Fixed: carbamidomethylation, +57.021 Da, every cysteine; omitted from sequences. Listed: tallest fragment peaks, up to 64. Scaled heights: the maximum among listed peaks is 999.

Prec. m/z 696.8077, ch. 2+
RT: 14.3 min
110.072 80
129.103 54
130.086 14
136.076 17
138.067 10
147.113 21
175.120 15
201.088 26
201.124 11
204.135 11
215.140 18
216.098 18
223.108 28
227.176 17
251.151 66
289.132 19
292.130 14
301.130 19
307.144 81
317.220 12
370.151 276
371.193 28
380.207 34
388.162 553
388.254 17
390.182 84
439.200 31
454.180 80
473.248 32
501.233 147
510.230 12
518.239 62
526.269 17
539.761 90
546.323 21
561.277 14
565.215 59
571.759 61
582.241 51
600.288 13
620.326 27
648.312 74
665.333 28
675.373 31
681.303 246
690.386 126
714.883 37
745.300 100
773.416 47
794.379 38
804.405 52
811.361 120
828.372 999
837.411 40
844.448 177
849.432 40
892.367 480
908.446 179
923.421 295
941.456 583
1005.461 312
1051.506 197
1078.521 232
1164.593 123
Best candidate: SYHIFYQM(ox)CK
Certainty: 0.99
Formula: C63H89N15O17S2; Theoretical neutral mass: 1391.6002 Da; Mass error: +0.4 ppm; Intensity explained: 69%; Bonds covered: 8 of 9; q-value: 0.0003; Protein's organism: Toxoplasma gondii
Annotated peaks: 110.072: immonium H, 129.103: y1-H2O, 130.086: y1-NH3, 136.076: immonium Y, 147.113: y1, 223.108: a2, 289.132: y2-H2O, 307.144: y2, 370.151: b3-H2O, 388.162: b3, 390.182: y3-CH4SO, 439.200: int FYQ, 454.180: y3, 518.239: y4-CH4SO, 539.761: y8-CH4SO(2+), 565.215: y4-NH3, 571.759: y8(2+), 582.241: y4, 648.312: b5, 681.303: y5-CH4SO, 745.300: y5, 828.372: y6-CH4SO, 892.367: y6, 941.456: y7-CH4SO, 1005.461: y7, 1078.521: y8-CH4SO
Probable second peptide in the scan: AEIGIAM(ox)GSGTAVAK (2+), giving 201.088: b2, 317.220: y3, 371.193: b4, 388.254: y4, 546.323: y6, 837.411: y9, 908.446: y10

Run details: Species listed for the study: Toxoplasma gondii RH and Toxoplasma gondii PRU. Anti-FLAG M2 affinity purification of HA-Flag-MORC from parasite extracts, FLAG peptide elution, optional Superose 6 size exclusion, gel bands excised, in-gel trypsin digestion, nanoLC C18 25-min gradient, Orbitrap Velos Pro (RH) or Q Exactive Plus (Pru) MS/MS. The sample: genotype: HA-Flag-tagged MORC, ku80 knockout; material: parasite cell extract, affinity purified eluate gel band; treatment: anti-FLAG pull-down of MORC. Peptides were generated by digestion with trypsin.